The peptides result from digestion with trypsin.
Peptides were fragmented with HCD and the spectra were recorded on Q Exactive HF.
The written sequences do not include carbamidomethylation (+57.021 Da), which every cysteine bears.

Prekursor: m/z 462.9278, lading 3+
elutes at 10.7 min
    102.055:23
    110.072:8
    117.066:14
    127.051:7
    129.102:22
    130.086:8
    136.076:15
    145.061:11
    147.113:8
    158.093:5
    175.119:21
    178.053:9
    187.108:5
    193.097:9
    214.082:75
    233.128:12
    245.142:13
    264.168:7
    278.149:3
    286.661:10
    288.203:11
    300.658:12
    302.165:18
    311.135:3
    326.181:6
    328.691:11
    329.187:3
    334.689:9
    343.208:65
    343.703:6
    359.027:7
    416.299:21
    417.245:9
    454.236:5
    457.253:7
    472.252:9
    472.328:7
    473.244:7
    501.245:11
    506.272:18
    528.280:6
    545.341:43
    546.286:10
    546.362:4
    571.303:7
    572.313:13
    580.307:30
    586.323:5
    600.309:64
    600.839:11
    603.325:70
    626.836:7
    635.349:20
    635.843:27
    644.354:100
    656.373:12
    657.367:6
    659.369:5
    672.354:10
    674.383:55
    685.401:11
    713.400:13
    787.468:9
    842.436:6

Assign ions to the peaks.
147.11 y(1) | 416.30 y(3) | 545.34 y(4) | 674.38 y(5) | 787.47 y(6) | 600.84 y(9)++ | 644.35 y(10)++ | 187.11 b(2) | 343.21 b(3) | 472.25 b(4) | 600.31 b(5) | 300.66 b(5)++ | 713.40 b(6) | 842.44 b(7) | 129.10 y(1)-H2O | 130.09 y(1)-NH3 | 264.17 y(4)-H2O++ | 656.37 y(5)-H2O | 328.69 y(5)-H2O++ | 635.35 y(10)-H2O++ | 635.84 y(10)-NH3++ | 326.18 b(3)-NH3 | 454.24 b(4)-H2O | 572.31 a(5) | 685.40 a(6) | 457.25 prec-NH3+++ | 501.25 int SREQ | 528.28 int EELR | 102.06 immonium E

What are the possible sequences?
- VSREQIEELRK, probability 99%

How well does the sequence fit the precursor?
Using the theoretical m/z of 462.9282, one obtains an error of -0.8 ppm.

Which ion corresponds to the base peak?
m/z 644.354 represents y(10)++, namely the last 10 residues (SREQIEELRK), charge 2+.

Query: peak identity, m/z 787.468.
The m/z 787.468 peak is y(6), meaning the last 6 residues (IEELRK), charge 1+.